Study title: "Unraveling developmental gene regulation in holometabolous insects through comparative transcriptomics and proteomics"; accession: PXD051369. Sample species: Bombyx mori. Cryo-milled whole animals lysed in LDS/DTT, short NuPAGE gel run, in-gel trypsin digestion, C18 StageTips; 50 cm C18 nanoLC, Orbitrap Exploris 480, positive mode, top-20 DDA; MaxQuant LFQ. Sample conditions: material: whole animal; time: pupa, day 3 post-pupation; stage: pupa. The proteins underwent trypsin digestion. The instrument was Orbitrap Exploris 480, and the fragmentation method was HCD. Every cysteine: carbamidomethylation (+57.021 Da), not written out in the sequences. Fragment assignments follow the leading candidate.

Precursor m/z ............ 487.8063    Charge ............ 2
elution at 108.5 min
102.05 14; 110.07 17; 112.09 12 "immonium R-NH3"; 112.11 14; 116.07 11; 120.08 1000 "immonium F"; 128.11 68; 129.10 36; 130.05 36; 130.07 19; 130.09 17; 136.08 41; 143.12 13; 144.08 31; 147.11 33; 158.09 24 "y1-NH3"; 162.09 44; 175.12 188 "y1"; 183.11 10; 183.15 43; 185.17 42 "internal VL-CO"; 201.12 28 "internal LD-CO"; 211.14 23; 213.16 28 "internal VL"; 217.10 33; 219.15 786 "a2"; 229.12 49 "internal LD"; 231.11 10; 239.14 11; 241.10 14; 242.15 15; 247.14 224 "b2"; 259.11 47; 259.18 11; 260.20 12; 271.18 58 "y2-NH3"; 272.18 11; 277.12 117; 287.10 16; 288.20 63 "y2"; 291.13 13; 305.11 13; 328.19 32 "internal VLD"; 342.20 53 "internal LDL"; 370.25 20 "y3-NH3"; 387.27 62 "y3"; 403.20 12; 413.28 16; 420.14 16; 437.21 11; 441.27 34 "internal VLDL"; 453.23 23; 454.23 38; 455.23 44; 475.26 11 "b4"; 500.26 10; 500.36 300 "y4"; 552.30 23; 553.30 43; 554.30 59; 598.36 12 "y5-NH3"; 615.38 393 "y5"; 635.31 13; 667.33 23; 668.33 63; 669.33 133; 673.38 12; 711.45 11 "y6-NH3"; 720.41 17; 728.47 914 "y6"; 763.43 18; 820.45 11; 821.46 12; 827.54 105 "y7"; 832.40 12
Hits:
1) FVLDLVLR (prob. 0.99)
Modified residues: none
Formula: C47H79N11O11
Calculated mass: 973.5961 Da
Mass error: +2.0 ppm
Cleavages seen: 7 of 7
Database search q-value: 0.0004
Order not shown by the fragments: none